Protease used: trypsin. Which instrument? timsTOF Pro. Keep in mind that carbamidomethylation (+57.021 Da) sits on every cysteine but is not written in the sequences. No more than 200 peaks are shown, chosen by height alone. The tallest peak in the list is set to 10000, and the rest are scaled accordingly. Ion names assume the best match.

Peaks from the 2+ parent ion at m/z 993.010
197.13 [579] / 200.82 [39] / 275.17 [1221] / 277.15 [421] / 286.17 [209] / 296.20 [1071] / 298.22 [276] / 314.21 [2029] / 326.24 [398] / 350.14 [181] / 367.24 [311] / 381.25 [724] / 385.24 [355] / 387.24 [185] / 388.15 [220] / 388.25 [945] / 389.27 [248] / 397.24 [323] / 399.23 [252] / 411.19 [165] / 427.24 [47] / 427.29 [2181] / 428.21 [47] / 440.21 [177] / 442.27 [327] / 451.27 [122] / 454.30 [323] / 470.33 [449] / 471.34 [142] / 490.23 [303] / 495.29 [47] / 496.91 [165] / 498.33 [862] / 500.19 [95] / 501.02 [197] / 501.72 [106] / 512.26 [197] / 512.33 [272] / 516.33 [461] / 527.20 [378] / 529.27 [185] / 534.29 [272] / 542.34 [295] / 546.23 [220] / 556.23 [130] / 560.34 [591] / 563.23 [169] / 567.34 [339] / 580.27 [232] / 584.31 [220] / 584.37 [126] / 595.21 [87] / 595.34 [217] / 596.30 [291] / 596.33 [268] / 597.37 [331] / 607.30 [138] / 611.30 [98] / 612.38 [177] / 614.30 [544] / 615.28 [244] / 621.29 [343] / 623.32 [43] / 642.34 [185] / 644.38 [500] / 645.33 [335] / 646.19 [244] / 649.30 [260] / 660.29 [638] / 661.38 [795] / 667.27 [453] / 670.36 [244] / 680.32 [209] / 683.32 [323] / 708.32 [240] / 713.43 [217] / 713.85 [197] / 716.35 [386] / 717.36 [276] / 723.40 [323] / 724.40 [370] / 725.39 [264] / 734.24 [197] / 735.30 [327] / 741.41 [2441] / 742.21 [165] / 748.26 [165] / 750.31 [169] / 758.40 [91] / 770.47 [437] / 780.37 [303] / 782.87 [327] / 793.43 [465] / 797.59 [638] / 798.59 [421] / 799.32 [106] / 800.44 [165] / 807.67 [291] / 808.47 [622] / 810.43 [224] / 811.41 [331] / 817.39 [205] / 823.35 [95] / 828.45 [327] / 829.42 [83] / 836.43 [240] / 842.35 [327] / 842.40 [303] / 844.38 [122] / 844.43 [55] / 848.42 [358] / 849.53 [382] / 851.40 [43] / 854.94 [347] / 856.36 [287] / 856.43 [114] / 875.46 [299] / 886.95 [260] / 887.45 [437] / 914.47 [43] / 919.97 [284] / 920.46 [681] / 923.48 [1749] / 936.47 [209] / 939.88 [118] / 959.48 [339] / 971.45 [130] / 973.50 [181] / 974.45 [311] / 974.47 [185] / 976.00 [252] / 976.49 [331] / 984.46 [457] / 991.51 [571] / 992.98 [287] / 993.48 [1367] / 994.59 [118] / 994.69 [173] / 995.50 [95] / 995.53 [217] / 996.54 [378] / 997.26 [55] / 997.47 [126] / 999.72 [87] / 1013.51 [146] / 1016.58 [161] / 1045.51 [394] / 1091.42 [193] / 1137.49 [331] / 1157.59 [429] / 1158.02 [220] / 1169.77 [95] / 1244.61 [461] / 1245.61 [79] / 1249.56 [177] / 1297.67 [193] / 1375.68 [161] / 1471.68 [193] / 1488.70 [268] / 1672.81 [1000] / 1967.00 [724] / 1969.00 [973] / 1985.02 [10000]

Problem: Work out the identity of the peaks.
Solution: 1985.02 (p), 741.41 (b7), 427.29 (b4), 314.21 (b3), 923.48 (y8), 275.17 (y2), 296.20 (b3-H2O), 388.25 (y3), 498.33 (b5), 661.38 (y6), 808.47 (y7), 560.34 (y5), 197.13 (b2-H2O), 614.30 (y11-NH3^2+), 1244.61 (y11), 470.33 (a5), 1157.59 (y10), 1045.51 (b10-NH3), 385.24 (internal-TVIA), 811.41 (b8-NH3), 976.49 (y9-H2O), 442.27 (y4-NH3), 828.45 (b8), 723.40 (b7-H2O), 542.34 (y5-H2O), 836.43 (y15^2+), 810.43 (b8-H2O), 595.34 (b6-NH3), 936.47 (y17^2+), 974.47 (b9-NH3), 350.14 (internal-YAD), 973.50 (b9-H2O), 612.38 (b6), 471.34 (a5 iso1), 584.37 (a6), 1245.61 (y11 iso1)

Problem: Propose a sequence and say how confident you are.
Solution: LTVIANESYADFTTALQK - almost certain, 99%

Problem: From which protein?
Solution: Type III restriction protein res subunit (Amuc_1522, B2ULF6), residues 588 to 605.

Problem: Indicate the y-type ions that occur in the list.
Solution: y2, y3, y5, y6, y7, y8, y10, y11, y15 and y17.